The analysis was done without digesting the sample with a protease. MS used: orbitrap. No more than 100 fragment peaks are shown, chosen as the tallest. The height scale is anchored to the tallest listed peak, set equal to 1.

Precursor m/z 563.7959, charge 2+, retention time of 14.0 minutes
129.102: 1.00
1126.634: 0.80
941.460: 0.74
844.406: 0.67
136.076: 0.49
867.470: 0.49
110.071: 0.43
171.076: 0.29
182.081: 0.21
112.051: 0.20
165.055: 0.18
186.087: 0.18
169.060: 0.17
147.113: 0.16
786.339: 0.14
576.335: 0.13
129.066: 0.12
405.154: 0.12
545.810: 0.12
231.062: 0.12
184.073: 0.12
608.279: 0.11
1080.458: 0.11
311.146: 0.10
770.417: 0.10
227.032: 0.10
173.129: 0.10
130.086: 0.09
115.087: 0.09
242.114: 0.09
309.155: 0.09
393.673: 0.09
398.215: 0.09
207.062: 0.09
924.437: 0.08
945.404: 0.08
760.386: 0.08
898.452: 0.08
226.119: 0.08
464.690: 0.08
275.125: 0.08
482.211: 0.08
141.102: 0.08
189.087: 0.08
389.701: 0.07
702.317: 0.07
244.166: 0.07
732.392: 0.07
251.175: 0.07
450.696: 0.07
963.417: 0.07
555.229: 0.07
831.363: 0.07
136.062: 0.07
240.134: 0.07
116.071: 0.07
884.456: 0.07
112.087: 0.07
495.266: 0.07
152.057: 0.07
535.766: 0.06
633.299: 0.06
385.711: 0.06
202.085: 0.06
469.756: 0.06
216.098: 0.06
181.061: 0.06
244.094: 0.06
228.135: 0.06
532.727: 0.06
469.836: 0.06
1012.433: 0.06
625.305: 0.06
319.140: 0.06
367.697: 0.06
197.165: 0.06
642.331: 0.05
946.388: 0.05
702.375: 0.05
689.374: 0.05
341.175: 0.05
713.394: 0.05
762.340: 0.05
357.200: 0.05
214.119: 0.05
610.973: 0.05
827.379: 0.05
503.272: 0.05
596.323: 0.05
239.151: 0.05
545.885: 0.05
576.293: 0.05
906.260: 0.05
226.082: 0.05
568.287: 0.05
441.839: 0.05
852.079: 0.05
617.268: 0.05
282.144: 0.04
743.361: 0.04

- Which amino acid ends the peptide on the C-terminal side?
  K = lysine.

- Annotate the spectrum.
  110.071 [Imm-H]; 129.102 [y1-H2O]; 130.086 [y1-NH3]; 147.113 [y1]; 171.076 [b2-H2O]; 189.087 [b2]; 242.114 [b3-H2O]; 357.200 [y6++]; 385.711 [y7++]; 469.756 [y9++]; 576.335 [y5]; 713.394 [y6]; 770.417 [y7]; 867.470 [y8]

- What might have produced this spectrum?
    STAPGHTSQLK: 99%

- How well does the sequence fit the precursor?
  With a calculated m/z of 563.7962, the error comes to -0.5 ppm.

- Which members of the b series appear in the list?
  b2.

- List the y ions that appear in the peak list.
  y1, y5, y6, y7, y8 and y9.